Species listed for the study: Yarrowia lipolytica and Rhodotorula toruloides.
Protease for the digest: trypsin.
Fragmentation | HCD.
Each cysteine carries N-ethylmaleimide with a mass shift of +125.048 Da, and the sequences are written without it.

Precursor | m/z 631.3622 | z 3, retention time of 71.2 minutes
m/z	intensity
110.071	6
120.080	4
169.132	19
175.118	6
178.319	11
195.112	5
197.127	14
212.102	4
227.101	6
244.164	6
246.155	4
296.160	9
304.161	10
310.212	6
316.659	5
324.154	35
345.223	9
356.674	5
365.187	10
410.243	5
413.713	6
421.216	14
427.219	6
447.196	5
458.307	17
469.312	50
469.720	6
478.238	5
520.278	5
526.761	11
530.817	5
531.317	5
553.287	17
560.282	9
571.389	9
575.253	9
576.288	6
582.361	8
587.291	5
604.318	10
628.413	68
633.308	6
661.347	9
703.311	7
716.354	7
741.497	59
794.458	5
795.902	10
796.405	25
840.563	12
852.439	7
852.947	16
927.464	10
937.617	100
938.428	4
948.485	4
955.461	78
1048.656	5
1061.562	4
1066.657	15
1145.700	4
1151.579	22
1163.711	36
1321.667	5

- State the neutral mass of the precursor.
  (m/z − 1.00728) × 3 = 1891.065 Da.

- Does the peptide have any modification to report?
  No reportable modification.

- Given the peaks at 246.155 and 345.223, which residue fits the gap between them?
  gap=99.068; residue=valine (V); residue mass=99.068

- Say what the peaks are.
  937.617 → y9+
955.461 → b8+
628.413 → y6+
741.497 → y7+
469.312 → y9++
1163.711 → y11+
324.154 → internal PPE
1151.579 → b10+
169.132 → internal PV-CO
458.307 → y4+
1066.657 → y10+
421.216 → b3+
197.127 → internal PV
840.563 → y8+
526.761 → b9++
365.187 → b6++
927.464 → a8+
661.347 → b12++
571.389 → y5+
345.223 → y3+
582.361 → y11++
469.720 → b8-NH3++
227.101 → internal PE
576.288 → b10++
175.118 → y1+
310.212 → internal PVL
413.713 → b7++
316.659 → b5++
478.238 → b8++
195.112 → internal PP
520.278 → internal PPEPV
1048.656 → y10-H2O+
356.674 → b6-NH3++
938.428 → b8-NH3+
1145.700 → y11-H2O+
212.102 → internal PN
246.155 → y2+

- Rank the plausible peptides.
  1) RYTPNPPEPVLGIIVAR, probability 99%

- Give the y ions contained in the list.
  y1, y2, y3, y4, y5, y6, y7, y8, y9, y10 and y11.

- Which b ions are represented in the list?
  b3, b5, b6, b7, b8, b9, b10 and b12.